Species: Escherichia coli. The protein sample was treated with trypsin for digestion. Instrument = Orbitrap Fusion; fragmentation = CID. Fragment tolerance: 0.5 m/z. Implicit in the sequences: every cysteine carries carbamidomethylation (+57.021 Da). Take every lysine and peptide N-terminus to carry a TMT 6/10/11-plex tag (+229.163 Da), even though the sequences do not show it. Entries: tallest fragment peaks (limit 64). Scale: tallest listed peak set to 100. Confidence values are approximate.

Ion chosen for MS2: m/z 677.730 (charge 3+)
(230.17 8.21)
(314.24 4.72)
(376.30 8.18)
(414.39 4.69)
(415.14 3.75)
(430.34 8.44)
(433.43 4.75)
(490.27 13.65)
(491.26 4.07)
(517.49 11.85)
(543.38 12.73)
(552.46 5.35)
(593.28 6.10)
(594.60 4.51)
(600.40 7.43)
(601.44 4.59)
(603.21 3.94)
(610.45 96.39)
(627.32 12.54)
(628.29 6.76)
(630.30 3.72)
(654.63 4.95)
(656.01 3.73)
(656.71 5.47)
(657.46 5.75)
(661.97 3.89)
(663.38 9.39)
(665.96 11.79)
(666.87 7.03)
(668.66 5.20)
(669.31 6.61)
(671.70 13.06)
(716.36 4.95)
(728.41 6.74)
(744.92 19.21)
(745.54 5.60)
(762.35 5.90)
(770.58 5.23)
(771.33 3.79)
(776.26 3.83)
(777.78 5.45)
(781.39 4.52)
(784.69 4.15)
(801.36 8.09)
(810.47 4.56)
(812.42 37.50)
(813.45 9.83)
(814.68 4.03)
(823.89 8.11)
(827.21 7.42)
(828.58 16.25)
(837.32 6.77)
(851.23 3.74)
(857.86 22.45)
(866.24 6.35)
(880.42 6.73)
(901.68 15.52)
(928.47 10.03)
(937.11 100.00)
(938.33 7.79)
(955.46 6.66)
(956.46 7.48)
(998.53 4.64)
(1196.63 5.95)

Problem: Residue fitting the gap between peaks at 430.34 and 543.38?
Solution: Taking the difference yields 113.04, in agreement with leucine or isoleucine (L/I), residue mass 113.08.

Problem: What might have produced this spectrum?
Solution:
* SLIGPDGEQYKLPR | 0.99

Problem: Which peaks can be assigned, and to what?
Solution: 430.34 (b2), 517.49 (y6²⁺), 543.38 (b3), 600.40 (b4), 610.45 (y8²⁺), 671.70 (precursor-H2O³⁺), 716.36 (y10²⁺), 744.92 (y11²⁺), 801.36 (y12²⁺), 812.42 (b6), 813.45 (b6 isotope), 823.89 (b11²⁺), 857.86 (y13²⁺), 998.53 (b8)

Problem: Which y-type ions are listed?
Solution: y6, y8, y10, y11, y12 and y13.